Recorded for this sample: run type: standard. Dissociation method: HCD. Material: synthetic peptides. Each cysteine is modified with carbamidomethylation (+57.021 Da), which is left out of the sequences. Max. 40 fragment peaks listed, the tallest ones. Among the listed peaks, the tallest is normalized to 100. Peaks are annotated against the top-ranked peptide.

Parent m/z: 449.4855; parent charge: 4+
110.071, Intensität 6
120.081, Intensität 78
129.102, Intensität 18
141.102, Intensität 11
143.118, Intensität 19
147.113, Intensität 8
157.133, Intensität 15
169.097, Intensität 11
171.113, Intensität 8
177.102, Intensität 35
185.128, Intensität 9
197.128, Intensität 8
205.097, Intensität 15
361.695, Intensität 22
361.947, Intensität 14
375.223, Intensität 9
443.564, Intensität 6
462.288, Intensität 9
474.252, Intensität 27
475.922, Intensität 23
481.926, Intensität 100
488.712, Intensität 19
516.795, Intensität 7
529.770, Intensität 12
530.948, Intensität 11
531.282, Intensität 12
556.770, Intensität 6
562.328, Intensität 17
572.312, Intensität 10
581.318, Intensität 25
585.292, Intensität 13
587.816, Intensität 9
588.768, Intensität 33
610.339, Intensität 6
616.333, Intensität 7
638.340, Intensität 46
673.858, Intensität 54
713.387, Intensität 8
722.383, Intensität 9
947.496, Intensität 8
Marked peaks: 481.926 (y12^3); 120.081 (F immonium); 673.858 (y11^2); 638.340 (y10^2); 177.102 (a2); 474.252 (y7^2); 361.695 (y12^4); 205.097 (b2); 361.947 (y12^4 isotope); 585.292 (y4); 531.282 (y13^3 isotope); 529.770 (y8-17^2); 141.102 (int PA-28); 530.948 (y13^3); 169.097 (int PA); 587.816 (y9^2); 722.383 (y12^2); 947.496 (y7); 713.387 (y5); 110.071 (H immonium)
Leading candidate: GFFPATVQPHKHCLR, high
Intensity explained: 66%; Measured neutral mass: 1793.913 Da